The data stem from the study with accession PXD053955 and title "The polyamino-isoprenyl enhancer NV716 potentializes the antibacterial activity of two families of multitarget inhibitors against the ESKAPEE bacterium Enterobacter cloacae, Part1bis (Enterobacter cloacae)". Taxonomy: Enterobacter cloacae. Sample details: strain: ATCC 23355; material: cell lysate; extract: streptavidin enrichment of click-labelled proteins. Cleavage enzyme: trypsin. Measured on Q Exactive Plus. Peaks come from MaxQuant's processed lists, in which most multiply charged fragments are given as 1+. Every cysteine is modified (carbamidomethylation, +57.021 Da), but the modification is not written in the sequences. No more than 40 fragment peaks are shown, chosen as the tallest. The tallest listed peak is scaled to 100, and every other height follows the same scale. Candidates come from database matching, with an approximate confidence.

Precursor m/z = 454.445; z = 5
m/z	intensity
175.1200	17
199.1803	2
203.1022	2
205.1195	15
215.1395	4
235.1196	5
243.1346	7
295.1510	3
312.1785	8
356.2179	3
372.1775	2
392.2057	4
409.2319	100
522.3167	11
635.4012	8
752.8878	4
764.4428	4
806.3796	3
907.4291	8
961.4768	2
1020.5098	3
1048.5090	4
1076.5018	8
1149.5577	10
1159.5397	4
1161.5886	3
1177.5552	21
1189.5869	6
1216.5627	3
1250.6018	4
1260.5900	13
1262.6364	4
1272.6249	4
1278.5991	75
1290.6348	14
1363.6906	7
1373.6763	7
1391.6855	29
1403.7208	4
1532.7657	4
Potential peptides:
#1 TTDTHTLHIEEILELLPHR	0.99
PTMs: none | Explained intensity: 81% | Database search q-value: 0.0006 | Species: Enterobacter cloacae | Measured neutral mass: 2267.189 Da | Stretches of unproven order: D3-H8
Marked peaks: 175.12: y(1) | 312.18: y(2) | 409.23: y(3) | 205.12: y(3) 2+ | 522.32: y(4) | 635.40: y(5) | 764.44: y(6) | 203.10: b(2) | 907.43: b(8) | 1020.51: b(9) | 1149.56: b(10) | 1278.60: b(11) | 1391.69: b(12) | 752.89: b(13) 2+ | 295.15: y(2)-NH3 | 392.21: y(3)-NH3 | 1260.59: b(11)-H2O | 1373.68: b(12)-H2O | 1250.60: a(11) | 1363.69: a(12) | 215.14: int. TL | 235.12: int. PH | 243.13: int. IE | 356.22: int. EIL | 372.18: int. IEE